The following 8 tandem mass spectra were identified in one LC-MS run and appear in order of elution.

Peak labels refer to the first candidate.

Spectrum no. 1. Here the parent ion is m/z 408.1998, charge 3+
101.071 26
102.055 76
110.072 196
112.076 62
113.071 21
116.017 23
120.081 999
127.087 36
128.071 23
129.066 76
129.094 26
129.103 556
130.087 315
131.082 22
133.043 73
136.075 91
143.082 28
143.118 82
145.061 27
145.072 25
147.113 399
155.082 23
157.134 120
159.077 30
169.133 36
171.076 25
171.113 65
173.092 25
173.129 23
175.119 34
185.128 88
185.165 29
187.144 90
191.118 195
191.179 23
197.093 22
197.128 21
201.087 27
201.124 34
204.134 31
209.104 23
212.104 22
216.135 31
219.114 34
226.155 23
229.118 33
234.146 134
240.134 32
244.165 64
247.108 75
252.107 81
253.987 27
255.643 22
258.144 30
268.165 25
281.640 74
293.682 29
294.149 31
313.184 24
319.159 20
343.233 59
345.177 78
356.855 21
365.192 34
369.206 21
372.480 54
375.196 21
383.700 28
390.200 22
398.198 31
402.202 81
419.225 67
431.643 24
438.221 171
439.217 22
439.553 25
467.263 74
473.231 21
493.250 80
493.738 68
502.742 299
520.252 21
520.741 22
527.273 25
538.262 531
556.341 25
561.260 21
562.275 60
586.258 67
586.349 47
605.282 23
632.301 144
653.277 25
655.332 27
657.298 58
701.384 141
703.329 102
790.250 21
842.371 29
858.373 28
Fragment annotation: y1+ at 147.113, y2+ at 234.146, y4+ at 419.225, y8++ at 438.221, y9++ at 502.742, y10++ at 538.262, b2+ at 219.114, b6++ at 345.177, y1-H2O+ at 129.103, y1-NH3+ at 130.087, y2-H2O+ at 216.135, y3-NH3++ at 173.092, y9-H2O++ at 493.738, a2+ at 191.118, internal-AE at 201.087, imm Q at 101.071, imm E at 102.055, imm F at 120.081
Top hit: FAENRAN(deam)GQSK
Confidence: 0.85
Close rivals: FAEN(deam)RANGQSK (confidence 0.15)
Too few site-determining ions to place the modification firmly.
Mass error: +3.1 ppm | Matched intensity: 52% | Protein match: Cleavage and polyadenylation specificity factor subunit 7 (CPSF7, Q8N684) | Location: 115-125 | Residues whose order the peaks leave open: N4-A6, G8-Q9

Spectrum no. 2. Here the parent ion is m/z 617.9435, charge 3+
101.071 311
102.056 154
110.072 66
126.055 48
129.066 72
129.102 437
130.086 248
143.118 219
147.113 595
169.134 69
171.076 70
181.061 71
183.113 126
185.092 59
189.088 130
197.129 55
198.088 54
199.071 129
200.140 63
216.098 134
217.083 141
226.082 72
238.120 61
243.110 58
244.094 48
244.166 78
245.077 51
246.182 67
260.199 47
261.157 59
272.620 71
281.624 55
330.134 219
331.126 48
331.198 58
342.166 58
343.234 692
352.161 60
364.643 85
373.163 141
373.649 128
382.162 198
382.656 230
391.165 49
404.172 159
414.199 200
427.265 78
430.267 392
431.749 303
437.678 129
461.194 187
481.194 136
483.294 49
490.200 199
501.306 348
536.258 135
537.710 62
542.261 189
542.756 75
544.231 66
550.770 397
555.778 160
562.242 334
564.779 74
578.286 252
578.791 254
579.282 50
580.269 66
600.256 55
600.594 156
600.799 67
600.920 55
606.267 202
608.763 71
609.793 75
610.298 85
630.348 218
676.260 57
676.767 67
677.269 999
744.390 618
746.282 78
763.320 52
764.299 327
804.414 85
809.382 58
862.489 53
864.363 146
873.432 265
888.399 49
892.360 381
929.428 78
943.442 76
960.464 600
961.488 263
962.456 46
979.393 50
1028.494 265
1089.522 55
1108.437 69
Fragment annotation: y1+ at 147.113, y2+ at 246.182, y3+ at 343.234, y4+ at 430.267, y5+ at 501.306, y6+ at 630.348, y7+ at 744.390, y8+ at 873.432, y9+ at 960.464, b3+ at 404.172, b4+ at 461.194, b5+ at 562.242, b5++ at 281.624, b6+ at 677.269, b7+ at 764.299, b7++ at 382.656, b8+ at 892.360, b9+ at 979.393, b9++ at 490.200, b10+ at 1108.437, b12++ at 676.260, y1-H2O+ at 129.102, y1-NH3+ at 130.086, y5-H2O+ at 483.294, y9-NH3+ at 943.442, y10-NH3++ at 536.258, y11-H2O++ at 579.282, b5-H2O+ at 544.231, b5-H2O++ at 272.620, b6-H2O++ at 330.134, b7-H2O++ at 373.649, b8-H2O++ at 437.678, b9-H2O++ at 481.194, a8+ at 864.363, internal-PV-CO at 169.134, internal-SP at 185.092, internal-TD-CO at 189.088, internal-PV at 197.129, internal-SQ-H2O at 198.088, internal-TD-H2O at 199.071, internal-SQ at 216.098, internal-TD at 217.083, internal-EN-H2O at 226.082, internal-EN at 244.094, internal-DSQ at 331.126, imm Q at 101.071, imm E at 102.056, b12++ 13C at 676.767
Top hit: RSC(cam)GTDSQSENEASPVK
Confidence: 0.99
Mass error: +1.2 ppm | Matched intensity: 64% | Protein match: AN1-type zinc finger protein 3 (ZFAND3, Q9H8U3) | Location: 116-132 | Residues whose order the peaks leave open: R1-C3

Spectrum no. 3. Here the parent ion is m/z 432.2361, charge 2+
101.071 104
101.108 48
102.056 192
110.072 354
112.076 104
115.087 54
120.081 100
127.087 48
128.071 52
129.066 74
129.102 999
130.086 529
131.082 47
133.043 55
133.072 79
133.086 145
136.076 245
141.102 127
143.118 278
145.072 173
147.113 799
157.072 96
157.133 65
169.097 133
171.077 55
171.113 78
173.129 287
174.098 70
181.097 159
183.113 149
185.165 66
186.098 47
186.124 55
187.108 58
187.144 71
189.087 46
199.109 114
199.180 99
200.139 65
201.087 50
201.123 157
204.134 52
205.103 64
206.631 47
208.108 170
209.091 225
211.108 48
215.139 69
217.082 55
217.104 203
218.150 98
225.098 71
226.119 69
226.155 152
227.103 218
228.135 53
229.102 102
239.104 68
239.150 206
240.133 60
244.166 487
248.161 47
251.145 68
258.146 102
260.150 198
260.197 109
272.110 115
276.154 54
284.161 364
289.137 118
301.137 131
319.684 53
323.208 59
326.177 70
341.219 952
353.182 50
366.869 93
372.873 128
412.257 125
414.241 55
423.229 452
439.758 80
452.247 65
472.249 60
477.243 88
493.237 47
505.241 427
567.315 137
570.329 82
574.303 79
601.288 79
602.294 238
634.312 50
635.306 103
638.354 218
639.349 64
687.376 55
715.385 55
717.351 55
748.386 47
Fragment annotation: y1+ at 147.113, y2+ at 244.166, y3+ at 341.219, y5+ at 567.315, y5++ at 284.161, y6+ at 638.354, b2+ at 226.119, b7+ at 717.351, y1-H2O+ at 129.102, y1-NH3+ at 130.086, y2-H2O+ at 226.155, y3-H2O+ at 323.208, y4-H2O+ at 452.247, b2-H2O+ at 208.108, b2-NH3+ at 209.091, b5-H2O+ at 505.241, b6-H2O+ at 602.294, a1+ at 101.071, prec-H2O++ at 423.229, imm K at 101.108, imm E at 102.056
Top hit: QPAPEPPK
Confidence: 0.98
Mass error: +3.2 ppm | Matched intensity: 47% | Protein match: Serine/arginine repetitive matrix protein 2 (SRRM2, Q9UQ35) | Location: 162-169 | Residues whose order the peaks leave open: Q1-P2, P4-E5

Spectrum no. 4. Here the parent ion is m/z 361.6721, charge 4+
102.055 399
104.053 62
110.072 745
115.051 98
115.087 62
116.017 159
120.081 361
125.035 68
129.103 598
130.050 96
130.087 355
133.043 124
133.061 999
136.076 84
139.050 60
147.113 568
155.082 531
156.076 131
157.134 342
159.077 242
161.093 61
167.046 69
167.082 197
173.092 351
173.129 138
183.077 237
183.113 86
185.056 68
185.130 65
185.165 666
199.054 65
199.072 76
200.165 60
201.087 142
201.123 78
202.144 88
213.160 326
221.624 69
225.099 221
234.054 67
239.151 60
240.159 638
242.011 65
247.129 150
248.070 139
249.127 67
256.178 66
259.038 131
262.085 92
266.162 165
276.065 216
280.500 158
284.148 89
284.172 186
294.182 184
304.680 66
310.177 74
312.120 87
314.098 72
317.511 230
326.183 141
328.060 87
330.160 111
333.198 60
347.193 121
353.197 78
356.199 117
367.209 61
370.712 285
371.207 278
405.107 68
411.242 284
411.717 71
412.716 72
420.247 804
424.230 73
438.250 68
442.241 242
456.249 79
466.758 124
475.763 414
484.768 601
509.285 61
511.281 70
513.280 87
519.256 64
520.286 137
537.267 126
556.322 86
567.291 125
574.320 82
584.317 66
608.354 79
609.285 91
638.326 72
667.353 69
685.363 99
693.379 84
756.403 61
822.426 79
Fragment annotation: y1+ at 147.113, y2+ at 284.172, y3+ at 371.207, y4+ at 442.241, y4++ at 221.624, y5+ at 513.280, y6+ at 584.317, y7++ at 370.712, y8++ at 420.247, y8+++ at 280.500, y9++ at 484.768, y10++ at 520.286, y10+++ at 347.193, b2+ at 276.065, b3+ at 405.107, y1-H2O+ at 129.103, y1-NH3+ at 130.087, y2-H2O+ at 266.162, y3-H2O+ at 353.197, y4-H2O+ at 424.230, y6-NH3+ at 567.291, y6-NH3++ at 284.148, y8-H2O++ at 411.242, y9-H2O++ at 475.763, y10-H2O++ at 511.281, a2+ at 248.070, imm E at 102.055, imm H at 110.072, imm C(cam) at 133.043
Top hit: DC(cam)EAEVRAAASHK
Confidence: 0.99
Mass error: +1.4 ppm | Matched intensity: 42% | Protein match: Serine/threonine-protein phosphatase 2A 65 kDa regulatory subunit A alpha isoform (PPP2R1A, P30153) | Location: 293-305 | Residues whose order the peaks leave open: D1-C2

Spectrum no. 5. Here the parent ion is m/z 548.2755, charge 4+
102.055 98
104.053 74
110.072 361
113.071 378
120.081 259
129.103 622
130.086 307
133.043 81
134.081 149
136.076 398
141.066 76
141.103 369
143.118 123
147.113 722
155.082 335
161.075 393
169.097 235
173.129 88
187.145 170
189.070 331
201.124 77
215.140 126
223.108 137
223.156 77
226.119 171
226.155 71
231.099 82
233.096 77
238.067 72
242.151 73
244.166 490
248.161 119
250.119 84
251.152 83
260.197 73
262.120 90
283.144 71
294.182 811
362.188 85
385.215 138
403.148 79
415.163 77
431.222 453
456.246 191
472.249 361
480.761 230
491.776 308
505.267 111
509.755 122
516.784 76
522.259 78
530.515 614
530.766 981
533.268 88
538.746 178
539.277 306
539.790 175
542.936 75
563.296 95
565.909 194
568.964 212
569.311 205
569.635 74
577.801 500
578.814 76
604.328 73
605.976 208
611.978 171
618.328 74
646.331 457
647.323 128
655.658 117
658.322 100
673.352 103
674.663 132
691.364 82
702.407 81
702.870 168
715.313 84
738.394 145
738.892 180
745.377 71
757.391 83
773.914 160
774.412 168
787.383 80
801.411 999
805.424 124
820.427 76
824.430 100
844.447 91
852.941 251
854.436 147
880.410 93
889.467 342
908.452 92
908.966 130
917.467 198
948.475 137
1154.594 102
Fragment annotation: y1+ at 147.113, y9++ at 491.776, y11+ at 1154.594, y11++ at 577.801, y12++ at 646.331, y12+++ at 431.222, y13++ at 702.870, y14++ at 738.394, y15++ at 773.914, y16++ at 824.430, y17++ at 852.941, y17+++ at 568.964, y18++ at 917.467, y18+++ at 611.978, y19+++ at 655.658, y20+++ at 674.663, y21++++ at 530.515, b2+ at 169.097, b3+ at 226.119, b8+ at 715.313, b20+++ at 658.322, y1-H2O+ at 129.103, y1-NH3+ at 130.086, y2-NH3+ at 201.124, y18-H2O++ at 908.452, a2+ at 141.103, internal-PGME at 415.163, imm E at 102.055, imm M at 104.053, imm H at 110.072, y21++++ 13C at 530.766, y14++ 13C at 738.892, y15++ 13C at 774.412
Top hit: APGMEGTAALHGDSPARPQQAK
Confidence: 0.99
Mass error: +3.7 ppm | Matched intensity: 44% | Protein match: Transforming acidic coiled-coil-containing protein 2 (TACC2, O95359) | Location: 1755-1776 | Residues whose order the peaks leave open: G12-D13, S14-Q20

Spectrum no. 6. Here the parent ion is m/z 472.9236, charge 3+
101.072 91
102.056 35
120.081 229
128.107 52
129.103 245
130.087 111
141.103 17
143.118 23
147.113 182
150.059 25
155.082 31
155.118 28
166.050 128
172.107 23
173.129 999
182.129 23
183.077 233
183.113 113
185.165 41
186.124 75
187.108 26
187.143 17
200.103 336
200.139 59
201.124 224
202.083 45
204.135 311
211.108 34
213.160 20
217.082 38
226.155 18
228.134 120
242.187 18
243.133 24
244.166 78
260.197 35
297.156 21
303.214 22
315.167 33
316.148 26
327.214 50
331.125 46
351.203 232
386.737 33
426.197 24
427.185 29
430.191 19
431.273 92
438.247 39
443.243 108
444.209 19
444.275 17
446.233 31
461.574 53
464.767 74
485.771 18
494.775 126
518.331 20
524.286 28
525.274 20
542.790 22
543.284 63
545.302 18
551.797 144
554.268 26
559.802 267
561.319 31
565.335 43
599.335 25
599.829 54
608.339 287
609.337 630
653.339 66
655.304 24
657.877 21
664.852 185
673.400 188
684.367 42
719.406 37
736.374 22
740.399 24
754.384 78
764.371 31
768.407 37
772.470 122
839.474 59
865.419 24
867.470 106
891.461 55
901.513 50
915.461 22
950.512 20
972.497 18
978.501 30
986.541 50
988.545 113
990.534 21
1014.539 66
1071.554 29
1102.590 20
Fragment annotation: y1+ at 147.113, y2+ at 303.214, y3+ at 431.273, y5+ at 673.400, y6+ at 772.470, y6++ at 386.737, y7+ at 901.513, y8+ at 988.545, y8++ at 494.775, y9+ at 1102.590, y9++ at 551.797, y10++ at 608.339, y11++ at 657.877, b2+ at 201.124, y1-H2O+ at 129.103, y1-NH3+ at 130.087, y8-H2O++ at 485.771, y9-H2O++ at 542.790, y10-H2O++ at 599.335, y10-NH3++ at 599.829, b2-H2O+ at 183.113, a2+ at 173.129, internal-LNS-H2O at 297.156, internal-LNS at 315.167, internal-NSE at 331.125, internal-NSEV at 430.191, internal-LNSE at 444.209, imm Q at 101.072, imm E at 102.056
Top hit: TVLNSEVLEQRK as its M+1 isotope
Confidence: 0.90
Matched intensity: 41% | Protein match: Shootin-1 (SHTN1, A0MZ66) | Location: 187-198 | Residues whose order the peaks leave open: L8-E9

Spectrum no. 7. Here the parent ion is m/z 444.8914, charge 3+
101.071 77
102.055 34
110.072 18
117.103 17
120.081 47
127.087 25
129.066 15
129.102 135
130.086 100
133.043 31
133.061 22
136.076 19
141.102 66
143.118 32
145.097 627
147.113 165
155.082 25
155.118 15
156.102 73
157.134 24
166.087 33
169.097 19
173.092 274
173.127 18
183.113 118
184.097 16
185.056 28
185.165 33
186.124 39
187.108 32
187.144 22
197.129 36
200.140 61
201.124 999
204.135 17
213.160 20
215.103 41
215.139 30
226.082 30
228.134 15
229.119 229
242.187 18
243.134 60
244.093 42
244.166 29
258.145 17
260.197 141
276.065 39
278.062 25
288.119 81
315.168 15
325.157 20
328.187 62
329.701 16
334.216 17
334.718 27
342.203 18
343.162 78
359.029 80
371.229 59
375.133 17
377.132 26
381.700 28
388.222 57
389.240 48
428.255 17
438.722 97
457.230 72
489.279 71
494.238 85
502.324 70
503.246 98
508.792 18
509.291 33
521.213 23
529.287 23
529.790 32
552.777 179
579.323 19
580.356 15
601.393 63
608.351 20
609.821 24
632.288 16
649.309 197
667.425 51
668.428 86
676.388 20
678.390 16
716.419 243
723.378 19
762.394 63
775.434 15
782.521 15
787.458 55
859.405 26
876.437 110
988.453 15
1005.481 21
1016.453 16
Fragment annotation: y1+ at 147.113, y4+ at 489.279, y5+ at 649.309, y5++ at 325.157, y6+ at 762.394, y6++ at 381.700, y7+ at 876.437, y7++ at 438.722, y8+ at 1005.481, y8++ at 503.246, y9++ at 552.777, b2+ at 229.119, b3+ at 328.187, b4+ at 457.230, y1-H2O+ at 129.102, y1-NH3+ at 130.086, y2-H2O+ at 258.145, y5-NH3+ at 632.288, y7-NH3+ at 859.405, y8-NH3+ at 988.453, y8-H2O++ at 494.238, a2+ at 201.124, internal-IV-CO at 185.165, internal-NI-CO at 200.140, internal-IV at 213.160, internal-EN-H2O at 226.082, internal-NI at 228.134, internal-EN at 244.093, internal-IVE at 342.203, internal-VEN at 343.162, imm E at 102.055, imm C(cam) at 133.043
Top hit: DIVENIC(cam)GREK
Confidence: 0.99
Mass error: +1.5 ppm | Matched intensity: 48% | Protein match: Lamina-associated polypeptide 2, isoform alpha (TMPO, P42166) | Location: 324-334 | Residues whose order the peaks leave open: D1-I2, G8-E10

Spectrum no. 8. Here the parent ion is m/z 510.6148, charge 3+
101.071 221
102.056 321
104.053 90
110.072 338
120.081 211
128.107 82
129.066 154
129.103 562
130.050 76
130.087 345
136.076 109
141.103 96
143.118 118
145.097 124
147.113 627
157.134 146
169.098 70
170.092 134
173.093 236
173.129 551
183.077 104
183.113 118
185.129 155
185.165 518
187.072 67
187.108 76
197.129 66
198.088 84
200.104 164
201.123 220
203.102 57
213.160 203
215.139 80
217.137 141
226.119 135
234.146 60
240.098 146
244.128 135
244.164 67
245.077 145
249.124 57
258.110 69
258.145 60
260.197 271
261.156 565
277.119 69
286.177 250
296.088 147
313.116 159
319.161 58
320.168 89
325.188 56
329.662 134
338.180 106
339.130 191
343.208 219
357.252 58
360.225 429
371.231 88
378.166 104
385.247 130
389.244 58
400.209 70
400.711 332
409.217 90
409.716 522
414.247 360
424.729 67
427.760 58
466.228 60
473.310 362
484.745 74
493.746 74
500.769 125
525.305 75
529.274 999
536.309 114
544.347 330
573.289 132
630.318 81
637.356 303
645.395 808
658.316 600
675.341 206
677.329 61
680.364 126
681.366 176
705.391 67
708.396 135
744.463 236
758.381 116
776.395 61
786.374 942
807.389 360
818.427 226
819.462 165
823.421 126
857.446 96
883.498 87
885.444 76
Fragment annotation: y1+ at 147.113, y2+ at 261.156, y3+ at 360.225, y4+ at 473.310, y5+ at 544.347, y6+ at 645.395, y7+ at 744.463, b3+ at 343.208, b4+ at 414.247, b5+ at 529.274, b6+ at 658.316, b6++ at 329.662, b7+ at 786.374, b8+ at 885.444, b9++ at 493.746, y1-H2O+ at 129.103, y1-NH3+ at 130.087, y2-NH3+ at 244.128, y8-H2O++ at 427.760, b9-H2O++ at 484.745, a6+ at 630.318, a7+ at 758.381, a8+ at 857.446, internal-SVA at 258.145, internal-TAI at 286.177, internal-VTAI at 385.247, imm Q at 101.071, imm E at 102.056
Top hit: RSVADEQVTAIVNK
Confidence: 0.99
Mass error: +1.1 ppm | Matched intensity: 47% | Protein match: Junctophilin-1 (JPH1, Q9HDC5) | Location: 499-512 | Residues whose order the peaks leave open: R1-V3

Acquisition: The sample was sourced from Homo sapiens. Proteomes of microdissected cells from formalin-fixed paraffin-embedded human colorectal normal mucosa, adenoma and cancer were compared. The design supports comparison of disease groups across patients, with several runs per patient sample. Experimental condition: material: colorectal tissue, microdissected cells (FFPE); clinical group: adenoma. Proteins were proteolysed with trypsin. Fragmentation type: HCD.